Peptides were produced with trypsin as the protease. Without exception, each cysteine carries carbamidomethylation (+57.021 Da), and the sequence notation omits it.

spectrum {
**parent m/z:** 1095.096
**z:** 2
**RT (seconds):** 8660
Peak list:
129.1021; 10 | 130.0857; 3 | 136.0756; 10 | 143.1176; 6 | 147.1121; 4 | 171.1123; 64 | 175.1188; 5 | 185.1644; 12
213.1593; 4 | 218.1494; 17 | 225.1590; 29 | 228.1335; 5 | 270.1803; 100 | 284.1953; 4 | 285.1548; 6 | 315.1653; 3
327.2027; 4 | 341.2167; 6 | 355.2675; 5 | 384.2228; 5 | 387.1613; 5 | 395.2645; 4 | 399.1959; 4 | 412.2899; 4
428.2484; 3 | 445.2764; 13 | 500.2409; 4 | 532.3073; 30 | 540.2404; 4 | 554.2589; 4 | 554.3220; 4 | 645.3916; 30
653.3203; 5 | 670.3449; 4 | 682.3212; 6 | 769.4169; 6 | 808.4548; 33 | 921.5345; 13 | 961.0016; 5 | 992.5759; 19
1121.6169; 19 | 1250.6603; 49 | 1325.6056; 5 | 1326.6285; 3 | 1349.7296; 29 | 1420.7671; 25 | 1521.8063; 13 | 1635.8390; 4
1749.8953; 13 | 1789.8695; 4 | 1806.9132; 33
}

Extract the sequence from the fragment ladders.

The 2+ precursor ion, m/z 1095.096, has neutral mass 2188.177 Da.

Stepping through the y ions from the C-terminus, beginning from water plus a proton (19.018):
y1 147.1121: +128.0943 = K
y2 218.1494: +71.0373 = A
y4 445.2764: +227.1270 = a gap, perhaps A + R, or L/I + N, or Q + V
y5 532.3073: +87.0309 = S
y6 645.3916: +113.0843 = L/I
y7 808.4548: +163.0632 = Y
y8 921.5345: +113.0797 = L/I
y9 992.5759: +71.0414 = A
y10 1121.6169: +129.0410 = E
y11 1250.6603: +129.0434 = E
y12 1349.7296: +99.0693 = V
y13 1420.7671: +71.0375 = A
y14 1521.8063: +101.0392 = T
y? 1749.8953: +228.0890 = a gap, perhaps M + P, or N + N
y? 1806.9132: +57.0179 = G
Difference between MH+ and the last y ion: 382.27 = an unread stretch

The b ions, taken from the N-terminus, build up from a proton (1.007):
b2 171.1123: +170.1050 = a gap, perhaps A + V, or G + L/I
b3 270.1803: +99.0680 = V
b? 554.3220: +284.1417 = a gap, perhaps F + H, or Q + R
b? 769.4169: +215.0949 = a gap, perhaps N + T, or Q + S

The complement of y 1806.9132 lies 113.10 from b 270.1803: L/I
The complement of y 1749.8953 lies 114.03 from b 554.3220: possibly N, or G + G
The complement of y 1521.8063 lies 114.06 from b 554.3220: N

Combined: (170.1050 Da)VLG(114.03 Da)NTAVEEALYLS(227.1270 Da)AK. These steps give only the mass of each gap. Read L as L or I.

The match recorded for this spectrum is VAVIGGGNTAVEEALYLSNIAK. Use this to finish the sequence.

VA weighs 170.106, for the gap of 170.1050.
GG weighs 114.043, for the gap of 114.03.
NI weighs 227.127, for the gap of 227.1270.
The peptide's calculated mass is 2188.174 Da.

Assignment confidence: 99%
Peak annotations: 270.1803 [b3], 171.1123 [b2], 1250.6603 [y11], 808.4548 [y7], 1806.9132 [y18], 532.3073 [y5], 645.3916 [y6], 1349.7296 [y12], 1420.7671 [y13], 1121.6169 [y10], 992.5759 [y9], 218.1494 [y2], 445.2764 [y4], 921.5345 [y8], 1749.8953 [y17], 1521.8063 [y14], 185.1644 [VI-CO internal], 129.1021 [y1-H2O], 136.0756 [imm(Y)], 143.1176 [a2], 285.1548 [IGGG internal], 341.2167 [AVIG internal], 769.4169 [b9], 228.1335 [NI internal], 327.2027 [VIGG internal], 284.1953 [AVI internal], 147.1121 [y1], 213.1593 [VI internal], 554.3220 [b7], 130.0857 [y1-NH3], 315.1653 [LSN internal], 428.2484 [y4-NH3]